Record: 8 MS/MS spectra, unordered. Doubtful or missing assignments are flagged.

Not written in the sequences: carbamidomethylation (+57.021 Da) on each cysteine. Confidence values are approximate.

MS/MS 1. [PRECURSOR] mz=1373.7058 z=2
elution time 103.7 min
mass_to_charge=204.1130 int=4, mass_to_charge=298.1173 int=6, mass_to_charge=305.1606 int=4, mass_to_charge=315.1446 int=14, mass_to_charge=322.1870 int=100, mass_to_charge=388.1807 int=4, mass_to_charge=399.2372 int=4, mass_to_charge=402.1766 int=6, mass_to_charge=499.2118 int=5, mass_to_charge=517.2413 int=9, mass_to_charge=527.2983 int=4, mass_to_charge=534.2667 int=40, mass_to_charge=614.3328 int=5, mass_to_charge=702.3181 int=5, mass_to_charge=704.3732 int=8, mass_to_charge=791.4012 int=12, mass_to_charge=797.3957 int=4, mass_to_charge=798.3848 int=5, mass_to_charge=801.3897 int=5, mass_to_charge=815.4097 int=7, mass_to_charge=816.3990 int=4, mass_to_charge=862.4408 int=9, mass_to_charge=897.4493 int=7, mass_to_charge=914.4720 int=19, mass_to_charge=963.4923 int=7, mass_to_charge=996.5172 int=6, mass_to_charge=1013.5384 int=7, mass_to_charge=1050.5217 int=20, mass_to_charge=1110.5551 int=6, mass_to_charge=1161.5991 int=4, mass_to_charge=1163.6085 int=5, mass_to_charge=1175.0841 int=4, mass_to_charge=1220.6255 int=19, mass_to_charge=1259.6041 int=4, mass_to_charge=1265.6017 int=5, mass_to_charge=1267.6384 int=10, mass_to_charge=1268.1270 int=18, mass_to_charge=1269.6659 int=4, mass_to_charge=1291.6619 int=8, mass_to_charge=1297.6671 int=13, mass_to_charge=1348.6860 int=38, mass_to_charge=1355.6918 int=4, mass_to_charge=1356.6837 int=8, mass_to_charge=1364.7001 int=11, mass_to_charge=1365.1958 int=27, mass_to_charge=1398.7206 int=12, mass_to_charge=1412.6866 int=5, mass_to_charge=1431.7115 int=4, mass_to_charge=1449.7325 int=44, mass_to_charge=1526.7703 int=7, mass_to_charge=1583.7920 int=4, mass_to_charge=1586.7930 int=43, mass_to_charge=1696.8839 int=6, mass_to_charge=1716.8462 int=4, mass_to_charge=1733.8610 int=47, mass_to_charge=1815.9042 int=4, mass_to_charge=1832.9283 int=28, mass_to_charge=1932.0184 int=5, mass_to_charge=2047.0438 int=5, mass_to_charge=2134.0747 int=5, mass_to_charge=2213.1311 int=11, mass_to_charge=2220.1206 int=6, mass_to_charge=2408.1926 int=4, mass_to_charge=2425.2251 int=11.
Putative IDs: unknown
Observed mass: 2745.397 Da

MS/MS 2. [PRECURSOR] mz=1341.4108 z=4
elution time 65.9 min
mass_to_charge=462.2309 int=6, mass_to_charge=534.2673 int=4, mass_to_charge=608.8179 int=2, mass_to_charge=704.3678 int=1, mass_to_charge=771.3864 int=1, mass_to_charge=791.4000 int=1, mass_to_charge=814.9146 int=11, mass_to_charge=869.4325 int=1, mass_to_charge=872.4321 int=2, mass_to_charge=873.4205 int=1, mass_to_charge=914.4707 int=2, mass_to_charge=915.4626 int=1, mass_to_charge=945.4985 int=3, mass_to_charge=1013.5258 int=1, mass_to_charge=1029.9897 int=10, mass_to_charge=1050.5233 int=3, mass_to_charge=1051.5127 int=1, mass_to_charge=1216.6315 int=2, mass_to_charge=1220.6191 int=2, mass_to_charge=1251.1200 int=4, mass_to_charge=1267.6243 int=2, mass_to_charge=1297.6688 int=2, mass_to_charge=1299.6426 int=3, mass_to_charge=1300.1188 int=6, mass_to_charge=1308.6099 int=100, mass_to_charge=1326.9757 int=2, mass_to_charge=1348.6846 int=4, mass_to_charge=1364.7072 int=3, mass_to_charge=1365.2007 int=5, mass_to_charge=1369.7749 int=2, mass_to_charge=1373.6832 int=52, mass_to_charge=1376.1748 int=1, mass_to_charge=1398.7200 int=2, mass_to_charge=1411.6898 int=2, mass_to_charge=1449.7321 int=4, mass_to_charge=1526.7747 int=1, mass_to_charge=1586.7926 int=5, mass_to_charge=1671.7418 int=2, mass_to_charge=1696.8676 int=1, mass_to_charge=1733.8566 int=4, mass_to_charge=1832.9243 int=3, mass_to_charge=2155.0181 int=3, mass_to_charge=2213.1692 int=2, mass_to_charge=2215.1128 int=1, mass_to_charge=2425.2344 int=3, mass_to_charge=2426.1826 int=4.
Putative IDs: unassigned
Observed mass: 5361.614 Da

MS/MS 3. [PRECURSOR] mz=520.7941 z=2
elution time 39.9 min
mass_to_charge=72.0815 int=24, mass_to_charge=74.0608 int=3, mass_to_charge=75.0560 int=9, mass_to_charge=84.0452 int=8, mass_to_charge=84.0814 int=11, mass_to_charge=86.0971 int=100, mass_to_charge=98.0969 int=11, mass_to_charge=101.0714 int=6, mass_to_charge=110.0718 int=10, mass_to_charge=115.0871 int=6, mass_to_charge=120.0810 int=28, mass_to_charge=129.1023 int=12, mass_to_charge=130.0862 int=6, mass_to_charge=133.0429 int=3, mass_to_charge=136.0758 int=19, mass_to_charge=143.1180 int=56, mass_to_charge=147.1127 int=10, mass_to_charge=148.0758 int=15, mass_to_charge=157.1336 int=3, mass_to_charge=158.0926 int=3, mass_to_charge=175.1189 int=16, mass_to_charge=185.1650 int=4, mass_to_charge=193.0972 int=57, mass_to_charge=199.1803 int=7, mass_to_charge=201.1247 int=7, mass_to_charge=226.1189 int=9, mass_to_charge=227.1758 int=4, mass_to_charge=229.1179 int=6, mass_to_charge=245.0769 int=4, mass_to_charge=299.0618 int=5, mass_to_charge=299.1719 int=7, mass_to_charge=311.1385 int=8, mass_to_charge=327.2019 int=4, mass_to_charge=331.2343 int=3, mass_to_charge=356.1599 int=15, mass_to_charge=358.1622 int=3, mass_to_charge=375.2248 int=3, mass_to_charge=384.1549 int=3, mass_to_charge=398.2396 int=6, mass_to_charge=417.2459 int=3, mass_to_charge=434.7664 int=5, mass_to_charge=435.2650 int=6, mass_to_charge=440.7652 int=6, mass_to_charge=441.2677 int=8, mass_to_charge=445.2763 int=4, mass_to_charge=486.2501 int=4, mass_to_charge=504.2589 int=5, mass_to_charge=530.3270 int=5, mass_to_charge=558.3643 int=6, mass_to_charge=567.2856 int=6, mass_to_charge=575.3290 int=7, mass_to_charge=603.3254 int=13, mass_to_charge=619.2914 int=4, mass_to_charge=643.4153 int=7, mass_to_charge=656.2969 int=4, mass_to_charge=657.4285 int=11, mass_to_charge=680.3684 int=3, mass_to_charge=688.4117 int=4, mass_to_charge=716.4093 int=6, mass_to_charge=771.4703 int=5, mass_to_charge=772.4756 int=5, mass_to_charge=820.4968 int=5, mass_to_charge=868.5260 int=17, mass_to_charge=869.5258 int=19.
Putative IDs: unknown
Observed mass: 1039.574 Da

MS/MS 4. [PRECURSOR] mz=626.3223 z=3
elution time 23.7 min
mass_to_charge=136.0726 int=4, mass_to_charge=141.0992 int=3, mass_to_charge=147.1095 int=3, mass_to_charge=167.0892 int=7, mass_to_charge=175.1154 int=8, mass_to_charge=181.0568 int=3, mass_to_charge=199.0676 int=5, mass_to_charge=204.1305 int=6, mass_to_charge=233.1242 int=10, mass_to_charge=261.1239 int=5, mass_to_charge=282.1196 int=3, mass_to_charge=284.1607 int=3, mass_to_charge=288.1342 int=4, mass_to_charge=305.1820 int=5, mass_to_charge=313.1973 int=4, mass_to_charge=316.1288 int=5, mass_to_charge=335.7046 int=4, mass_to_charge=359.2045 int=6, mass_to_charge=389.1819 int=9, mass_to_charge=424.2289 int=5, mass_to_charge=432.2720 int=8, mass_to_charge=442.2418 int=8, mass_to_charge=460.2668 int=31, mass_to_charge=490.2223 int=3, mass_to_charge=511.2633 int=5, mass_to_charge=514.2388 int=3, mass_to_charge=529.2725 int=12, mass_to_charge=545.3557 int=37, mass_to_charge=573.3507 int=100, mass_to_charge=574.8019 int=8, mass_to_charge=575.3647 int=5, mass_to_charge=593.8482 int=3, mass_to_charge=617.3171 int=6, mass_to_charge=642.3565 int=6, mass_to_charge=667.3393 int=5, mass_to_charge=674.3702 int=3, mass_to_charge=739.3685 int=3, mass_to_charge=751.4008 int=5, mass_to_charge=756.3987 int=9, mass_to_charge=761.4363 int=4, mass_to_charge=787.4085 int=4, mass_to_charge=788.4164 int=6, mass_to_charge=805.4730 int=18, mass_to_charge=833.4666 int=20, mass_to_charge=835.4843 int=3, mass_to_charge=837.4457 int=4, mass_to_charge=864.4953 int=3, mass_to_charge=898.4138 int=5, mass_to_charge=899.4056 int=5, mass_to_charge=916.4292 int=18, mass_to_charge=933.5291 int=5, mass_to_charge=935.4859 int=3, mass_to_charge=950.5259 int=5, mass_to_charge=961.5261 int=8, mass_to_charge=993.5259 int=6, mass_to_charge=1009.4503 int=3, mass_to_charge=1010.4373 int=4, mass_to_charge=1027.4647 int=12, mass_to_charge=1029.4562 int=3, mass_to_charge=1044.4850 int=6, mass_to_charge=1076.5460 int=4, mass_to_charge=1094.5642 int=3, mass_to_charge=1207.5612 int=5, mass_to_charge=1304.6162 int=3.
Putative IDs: none found
Observed mass: 1875.945 Da

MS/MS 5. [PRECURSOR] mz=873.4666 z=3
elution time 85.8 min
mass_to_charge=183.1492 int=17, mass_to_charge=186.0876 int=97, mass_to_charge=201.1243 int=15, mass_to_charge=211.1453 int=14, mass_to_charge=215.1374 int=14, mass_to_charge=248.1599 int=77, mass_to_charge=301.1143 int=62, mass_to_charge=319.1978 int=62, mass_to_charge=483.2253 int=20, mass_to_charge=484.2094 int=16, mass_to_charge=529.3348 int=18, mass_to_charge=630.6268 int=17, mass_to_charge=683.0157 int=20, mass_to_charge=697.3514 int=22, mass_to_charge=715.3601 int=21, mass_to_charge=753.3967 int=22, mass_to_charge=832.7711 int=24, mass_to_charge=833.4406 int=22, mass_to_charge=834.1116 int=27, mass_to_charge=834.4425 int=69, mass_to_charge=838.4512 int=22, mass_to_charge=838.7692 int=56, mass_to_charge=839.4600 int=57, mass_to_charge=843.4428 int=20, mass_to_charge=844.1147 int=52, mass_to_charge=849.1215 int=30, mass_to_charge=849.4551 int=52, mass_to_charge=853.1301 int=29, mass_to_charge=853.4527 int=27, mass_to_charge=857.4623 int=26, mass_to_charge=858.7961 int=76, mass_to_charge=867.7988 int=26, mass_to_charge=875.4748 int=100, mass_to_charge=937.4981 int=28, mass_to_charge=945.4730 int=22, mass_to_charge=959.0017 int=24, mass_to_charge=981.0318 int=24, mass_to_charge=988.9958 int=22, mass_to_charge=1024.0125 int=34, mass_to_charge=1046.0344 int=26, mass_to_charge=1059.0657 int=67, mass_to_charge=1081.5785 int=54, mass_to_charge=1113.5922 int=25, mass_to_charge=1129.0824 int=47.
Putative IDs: no peptide assigned
Observed mass: 2617.378 Da

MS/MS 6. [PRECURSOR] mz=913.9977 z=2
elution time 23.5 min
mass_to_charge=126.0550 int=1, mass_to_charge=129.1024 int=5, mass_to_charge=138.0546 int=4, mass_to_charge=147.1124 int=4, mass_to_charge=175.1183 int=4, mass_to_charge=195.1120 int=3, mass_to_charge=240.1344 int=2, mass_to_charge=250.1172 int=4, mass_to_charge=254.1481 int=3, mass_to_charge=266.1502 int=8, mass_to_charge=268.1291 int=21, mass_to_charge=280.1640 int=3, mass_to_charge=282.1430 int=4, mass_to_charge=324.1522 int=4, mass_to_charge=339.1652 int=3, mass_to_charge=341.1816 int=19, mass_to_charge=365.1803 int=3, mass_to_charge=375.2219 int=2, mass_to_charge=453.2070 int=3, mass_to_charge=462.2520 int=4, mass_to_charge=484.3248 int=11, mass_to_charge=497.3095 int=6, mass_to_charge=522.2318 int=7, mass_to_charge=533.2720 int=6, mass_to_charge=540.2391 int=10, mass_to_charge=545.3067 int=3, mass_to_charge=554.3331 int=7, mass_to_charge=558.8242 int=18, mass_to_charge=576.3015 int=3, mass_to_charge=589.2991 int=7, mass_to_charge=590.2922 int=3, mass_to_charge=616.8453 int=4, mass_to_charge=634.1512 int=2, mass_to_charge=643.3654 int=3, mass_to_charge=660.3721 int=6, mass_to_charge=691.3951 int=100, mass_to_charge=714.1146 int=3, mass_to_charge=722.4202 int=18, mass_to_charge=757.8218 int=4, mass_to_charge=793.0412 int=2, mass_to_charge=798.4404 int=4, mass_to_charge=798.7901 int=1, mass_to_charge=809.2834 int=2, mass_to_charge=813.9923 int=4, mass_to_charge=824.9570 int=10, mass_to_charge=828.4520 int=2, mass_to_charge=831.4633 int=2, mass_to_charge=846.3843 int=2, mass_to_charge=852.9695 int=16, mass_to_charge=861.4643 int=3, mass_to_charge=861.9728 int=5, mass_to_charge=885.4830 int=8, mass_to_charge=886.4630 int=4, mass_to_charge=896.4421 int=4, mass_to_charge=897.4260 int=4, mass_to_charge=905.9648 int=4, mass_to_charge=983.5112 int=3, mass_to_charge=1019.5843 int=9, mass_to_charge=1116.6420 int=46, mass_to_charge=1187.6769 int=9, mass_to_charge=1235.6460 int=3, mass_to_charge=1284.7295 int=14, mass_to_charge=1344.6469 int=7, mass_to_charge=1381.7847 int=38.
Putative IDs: unknown
Observed mass: 1825.981 Da

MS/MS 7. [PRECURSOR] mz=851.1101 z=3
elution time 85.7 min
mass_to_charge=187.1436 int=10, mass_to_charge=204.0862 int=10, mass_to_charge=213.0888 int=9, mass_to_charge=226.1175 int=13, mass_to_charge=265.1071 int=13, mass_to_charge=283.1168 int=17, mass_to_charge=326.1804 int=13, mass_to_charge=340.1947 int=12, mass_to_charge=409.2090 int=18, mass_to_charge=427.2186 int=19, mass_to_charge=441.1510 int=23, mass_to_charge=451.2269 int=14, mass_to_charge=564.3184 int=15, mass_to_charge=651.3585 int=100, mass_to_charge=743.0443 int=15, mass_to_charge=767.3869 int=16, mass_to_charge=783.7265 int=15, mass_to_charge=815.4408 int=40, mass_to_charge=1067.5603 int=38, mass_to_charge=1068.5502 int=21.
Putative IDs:
1. [-17.0265]-QTITESSSLLLSQLTSLDPQGPPR (weak, 60%)
Observed mass: 2550.308 Da
Assigned peaks: 651.3585 y(6), 1067.5603 y(10), 427.2186 b(4), 409.2090 b(4)-H2O, 326.1804 y(6)^2+, 226.1175 int(PQ), 213.0888 b(2)

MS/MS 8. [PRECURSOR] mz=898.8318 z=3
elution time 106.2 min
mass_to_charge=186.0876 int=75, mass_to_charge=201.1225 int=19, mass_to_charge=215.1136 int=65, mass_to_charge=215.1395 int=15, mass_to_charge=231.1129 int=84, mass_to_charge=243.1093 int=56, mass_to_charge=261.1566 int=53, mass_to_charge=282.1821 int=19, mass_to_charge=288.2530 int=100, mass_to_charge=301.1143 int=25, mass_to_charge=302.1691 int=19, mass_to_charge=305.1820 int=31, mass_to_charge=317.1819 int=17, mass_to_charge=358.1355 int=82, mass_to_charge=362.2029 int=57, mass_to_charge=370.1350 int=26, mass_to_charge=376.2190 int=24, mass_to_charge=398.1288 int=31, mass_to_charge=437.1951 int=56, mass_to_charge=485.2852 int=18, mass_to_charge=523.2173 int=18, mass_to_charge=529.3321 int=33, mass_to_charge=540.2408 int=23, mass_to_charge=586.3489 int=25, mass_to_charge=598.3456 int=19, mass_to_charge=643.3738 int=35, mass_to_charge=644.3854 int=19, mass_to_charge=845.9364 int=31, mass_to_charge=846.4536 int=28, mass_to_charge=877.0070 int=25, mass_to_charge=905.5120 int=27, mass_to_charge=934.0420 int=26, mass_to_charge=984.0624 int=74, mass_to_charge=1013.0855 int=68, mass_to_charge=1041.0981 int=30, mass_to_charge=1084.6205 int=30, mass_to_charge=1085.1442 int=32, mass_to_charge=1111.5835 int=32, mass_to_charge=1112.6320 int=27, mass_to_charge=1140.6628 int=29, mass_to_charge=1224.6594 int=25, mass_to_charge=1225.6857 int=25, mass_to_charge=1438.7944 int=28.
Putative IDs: unknown
Observed mass: 2693.474 Da

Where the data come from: Derived from Homo sapiens. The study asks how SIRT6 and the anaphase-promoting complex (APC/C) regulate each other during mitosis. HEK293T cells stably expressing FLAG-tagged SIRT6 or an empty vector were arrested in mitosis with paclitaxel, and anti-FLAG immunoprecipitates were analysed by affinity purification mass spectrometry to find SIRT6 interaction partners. The proteins underwent trypsin digestion. Which instrument and fragmentation? Q Exactive HF and HCD.